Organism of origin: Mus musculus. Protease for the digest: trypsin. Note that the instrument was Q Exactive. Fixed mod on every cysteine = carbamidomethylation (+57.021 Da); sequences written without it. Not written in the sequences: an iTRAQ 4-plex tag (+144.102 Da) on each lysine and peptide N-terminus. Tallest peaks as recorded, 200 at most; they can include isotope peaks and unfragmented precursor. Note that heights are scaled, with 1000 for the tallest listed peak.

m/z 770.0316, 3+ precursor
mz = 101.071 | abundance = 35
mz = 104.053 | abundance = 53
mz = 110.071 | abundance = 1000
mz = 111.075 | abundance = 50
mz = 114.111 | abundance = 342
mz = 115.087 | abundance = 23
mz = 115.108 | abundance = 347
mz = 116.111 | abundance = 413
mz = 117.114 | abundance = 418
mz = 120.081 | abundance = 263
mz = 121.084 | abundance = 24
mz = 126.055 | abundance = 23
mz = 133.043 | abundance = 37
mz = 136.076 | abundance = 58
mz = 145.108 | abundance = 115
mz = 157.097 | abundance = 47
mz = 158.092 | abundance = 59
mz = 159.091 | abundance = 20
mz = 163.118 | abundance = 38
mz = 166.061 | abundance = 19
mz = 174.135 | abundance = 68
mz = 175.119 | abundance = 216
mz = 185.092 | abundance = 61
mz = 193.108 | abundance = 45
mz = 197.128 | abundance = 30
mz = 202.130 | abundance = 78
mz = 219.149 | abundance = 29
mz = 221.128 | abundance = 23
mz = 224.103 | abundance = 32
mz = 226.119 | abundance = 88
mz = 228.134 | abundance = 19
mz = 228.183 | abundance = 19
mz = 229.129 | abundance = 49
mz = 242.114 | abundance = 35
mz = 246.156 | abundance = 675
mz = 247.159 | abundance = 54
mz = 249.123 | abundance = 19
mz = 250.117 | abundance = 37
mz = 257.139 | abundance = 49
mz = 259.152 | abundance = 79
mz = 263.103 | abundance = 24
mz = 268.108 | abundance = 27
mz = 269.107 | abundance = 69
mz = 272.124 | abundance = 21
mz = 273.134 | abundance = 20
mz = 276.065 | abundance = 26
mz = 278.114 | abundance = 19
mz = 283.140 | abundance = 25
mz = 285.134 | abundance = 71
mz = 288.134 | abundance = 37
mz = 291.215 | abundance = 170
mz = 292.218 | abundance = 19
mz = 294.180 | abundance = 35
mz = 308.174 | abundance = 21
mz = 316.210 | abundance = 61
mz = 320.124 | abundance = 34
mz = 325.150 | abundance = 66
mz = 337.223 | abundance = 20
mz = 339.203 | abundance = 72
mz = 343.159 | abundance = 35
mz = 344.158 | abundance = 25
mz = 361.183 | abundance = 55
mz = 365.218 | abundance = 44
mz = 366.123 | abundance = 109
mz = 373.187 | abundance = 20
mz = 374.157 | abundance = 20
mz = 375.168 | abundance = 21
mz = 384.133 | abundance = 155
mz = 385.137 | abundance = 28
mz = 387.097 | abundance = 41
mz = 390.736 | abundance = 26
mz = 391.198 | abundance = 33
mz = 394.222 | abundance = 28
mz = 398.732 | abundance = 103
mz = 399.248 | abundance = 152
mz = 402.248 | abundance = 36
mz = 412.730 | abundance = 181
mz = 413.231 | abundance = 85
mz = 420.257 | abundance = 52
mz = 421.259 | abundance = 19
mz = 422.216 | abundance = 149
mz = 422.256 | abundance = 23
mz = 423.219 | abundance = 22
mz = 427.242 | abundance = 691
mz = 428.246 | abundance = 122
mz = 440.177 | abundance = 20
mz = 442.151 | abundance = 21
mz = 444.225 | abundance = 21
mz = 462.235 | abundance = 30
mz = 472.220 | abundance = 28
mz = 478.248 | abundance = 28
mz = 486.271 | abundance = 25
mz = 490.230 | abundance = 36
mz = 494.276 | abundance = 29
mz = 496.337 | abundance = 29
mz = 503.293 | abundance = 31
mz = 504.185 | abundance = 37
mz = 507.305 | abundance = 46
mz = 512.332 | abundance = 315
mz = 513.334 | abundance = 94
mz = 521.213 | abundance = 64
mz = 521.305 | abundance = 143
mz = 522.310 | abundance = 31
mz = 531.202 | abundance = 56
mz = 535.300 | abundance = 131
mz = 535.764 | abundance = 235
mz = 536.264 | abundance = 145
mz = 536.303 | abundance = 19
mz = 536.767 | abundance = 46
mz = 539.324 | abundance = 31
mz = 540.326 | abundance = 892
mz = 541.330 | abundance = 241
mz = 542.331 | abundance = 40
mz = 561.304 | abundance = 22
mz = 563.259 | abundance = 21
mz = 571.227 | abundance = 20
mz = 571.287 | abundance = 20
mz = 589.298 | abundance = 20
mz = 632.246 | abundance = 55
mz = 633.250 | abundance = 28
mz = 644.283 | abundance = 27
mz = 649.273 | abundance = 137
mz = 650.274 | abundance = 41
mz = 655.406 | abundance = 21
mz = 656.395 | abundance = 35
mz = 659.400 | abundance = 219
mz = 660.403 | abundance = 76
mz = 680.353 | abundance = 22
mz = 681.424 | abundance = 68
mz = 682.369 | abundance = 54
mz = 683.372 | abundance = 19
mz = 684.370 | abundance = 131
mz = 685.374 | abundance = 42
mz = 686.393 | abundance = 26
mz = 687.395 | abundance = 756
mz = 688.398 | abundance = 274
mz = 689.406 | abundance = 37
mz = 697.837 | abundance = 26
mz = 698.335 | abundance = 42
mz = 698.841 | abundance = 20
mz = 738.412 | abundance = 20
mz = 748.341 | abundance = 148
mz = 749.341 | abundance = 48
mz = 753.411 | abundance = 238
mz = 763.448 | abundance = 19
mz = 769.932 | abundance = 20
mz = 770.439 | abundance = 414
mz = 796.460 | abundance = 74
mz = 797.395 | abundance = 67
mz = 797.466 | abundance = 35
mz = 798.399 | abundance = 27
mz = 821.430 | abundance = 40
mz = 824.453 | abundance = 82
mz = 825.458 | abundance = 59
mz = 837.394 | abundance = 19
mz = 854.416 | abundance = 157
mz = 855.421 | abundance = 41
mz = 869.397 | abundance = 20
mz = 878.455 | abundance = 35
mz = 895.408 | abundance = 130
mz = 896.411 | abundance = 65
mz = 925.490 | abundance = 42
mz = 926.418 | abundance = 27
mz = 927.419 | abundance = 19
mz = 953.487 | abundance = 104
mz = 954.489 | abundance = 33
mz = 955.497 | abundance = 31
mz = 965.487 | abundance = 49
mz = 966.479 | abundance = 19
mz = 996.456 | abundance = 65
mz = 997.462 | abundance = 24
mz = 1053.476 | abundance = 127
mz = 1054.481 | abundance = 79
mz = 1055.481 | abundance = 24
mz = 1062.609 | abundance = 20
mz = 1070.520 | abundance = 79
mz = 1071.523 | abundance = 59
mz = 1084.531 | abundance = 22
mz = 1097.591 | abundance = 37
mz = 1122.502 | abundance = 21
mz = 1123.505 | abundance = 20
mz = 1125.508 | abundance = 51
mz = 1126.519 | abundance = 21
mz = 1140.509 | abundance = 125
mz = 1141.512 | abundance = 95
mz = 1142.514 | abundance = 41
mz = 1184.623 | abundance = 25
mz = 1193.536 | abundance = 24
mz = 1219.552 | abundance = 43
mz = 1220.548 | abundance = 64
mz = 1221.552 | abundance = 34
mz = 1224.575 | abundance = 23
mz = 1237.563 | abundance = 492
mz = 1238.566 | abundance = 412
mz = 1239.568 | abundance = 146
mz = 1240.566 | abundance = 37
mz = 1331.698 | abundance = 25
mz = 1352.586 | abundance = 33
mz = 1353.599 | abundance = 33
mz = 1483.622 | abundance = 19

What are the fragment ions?
291.22 = y1 +K | 420.26 = y2 +E | 521.31 = y3 +T | 684.37 = y4 +Y | 821.43 = y5 +H | 878.46 = y6 +G | 965.49 = y7 +S | 1125.51 = y8 +C | 563.26 = y8²⁺ | 1224.58 = y9 +V | 259.15 = b1 +N | 422.22 = b2 +Y | 535.30 = b3 +I | 682.37 = b4 +F | 797.40 = b5 +D | 854.42 = b6 +G | 953.49 = b7 +V | 1084.53 = b8 +M | 402.25 = y2-H2O | 503.29 = y3-H2O | 837.39 = b6-NH3 | 394.22 = a2 | 507.31 = a3 | 925.49 = a7 | 272.12 = int(DGV) | 320.12 = int(FDG) | 442.15 = int(CSGH) | 104.05 = imm. M | 110.07 = imm. H | 120.08 = imm. F | 133.04 = imm. C(cam) | 136.08 = imm. Y | 145.11 = intact tag | 114.11 = tag reporter | 115.11 = tag reporter | 116.11 = tag reporter | 117.11 = tag reporter | 111.08 = imm. H isotope | 121.08 = imm. F isotope | 292.22 = y1 isotope | 421.26 = y2 isotope | 423.22 = b2 isotope | 522.31 = y3 isotope | 536.30 = b3 isotope | 683.37 = b4 isotope | 685.37 = y4 isotope | 798.40 = b5 isotope | 855.42 = b6 isotope | 954.49 = b7 isotope | 1126.52 = y8 isotope

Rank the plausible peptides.
NYIFDGVMVCSGHYTEK
How sure: fairly confident, 90%
Next best: nothing close
Likely also present: GPQLFHMDPSGTFVQCDAR/3 at m/z 769.70, with 175.12 = y1 | 246.16 = y2 | 361.18 = y3 | 427.24 = b3 | 521.21 = y4 | 540.33 = b4 | 649.27 = y5 | 687.40 = b5 | 748.34 = y6 | 824.45 = b6 | 895.41 = y7 | 955.50 = b7 | 996.46 = y8 | 1053.48 = y9 | 1070.52 = b8 | 1140.51 = y10 | 1237.56 = y11 | 1352.59 = y12 | 1483.62 = y13